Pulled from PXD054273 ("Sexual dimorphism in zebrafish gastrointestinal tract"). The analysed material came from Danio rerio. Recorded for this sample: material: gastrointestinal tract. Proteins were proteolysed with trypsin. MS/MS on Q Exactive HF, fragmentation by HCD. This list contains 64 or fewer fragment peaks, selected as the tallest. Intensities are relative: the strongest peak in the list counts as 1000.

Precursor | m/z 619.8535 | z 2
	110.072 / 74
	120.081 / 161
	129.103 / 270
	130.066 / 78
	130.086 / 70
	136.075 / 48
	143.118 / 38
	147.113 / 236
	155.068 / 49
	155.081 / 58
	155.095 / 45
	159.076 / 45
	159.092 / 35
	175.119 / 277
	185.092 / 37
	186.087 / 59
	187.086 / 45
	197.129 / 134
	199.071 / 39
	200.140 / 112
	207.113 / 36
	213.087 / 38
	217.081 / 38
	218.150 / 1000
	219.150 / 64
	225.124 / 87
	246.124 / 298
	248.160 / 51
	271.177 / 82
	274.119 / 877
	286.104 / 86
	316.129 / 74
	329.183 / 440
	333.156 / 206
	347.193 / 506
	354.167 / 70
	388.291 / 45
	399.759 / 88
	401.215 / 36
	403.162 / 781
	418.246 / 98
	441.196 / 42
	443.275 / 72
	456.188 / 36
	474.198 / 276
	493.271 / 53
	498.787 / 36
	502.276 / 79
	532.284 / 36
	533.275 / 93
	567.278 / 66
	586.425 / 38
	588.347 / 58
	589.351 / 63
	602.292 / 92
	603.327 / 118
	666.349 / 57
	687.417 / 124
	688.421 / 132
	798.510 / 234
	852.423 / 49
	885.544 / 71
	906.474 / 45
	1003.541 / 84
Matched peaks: 129.103 = y1-H2O, 130.086 = y1-NH3, 147.113 = y1, 197.129 = a2, 207.113 = b2-H2O, 225.124 = b2, 354.167 = b3, 388.291 = y3, 399.759 = y7 2+, 441.196 = b4, 443.275 = y8 2+, 498.787 = y9-H2O 2+, 586.425 = y5, 798.510 = y7, 885.544 = y8
Best candidate: (pyro)-QIESPDVVLKK - 90%
Elemental formula: C56H95N13O18; Precursor error: +0.5 ppm; Share of listed intensity explained: 17%; Bond coverage: 6 of 10; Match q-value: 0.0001; Source protein: Apolipoprotein Bb, tandem duplicate 1 isoform X1 (apobb.1, A0A8M2B7H0); Observed mass: 1237.692 Da; Stretches of unproven order: Q1-I2, P5-D6, L9-K10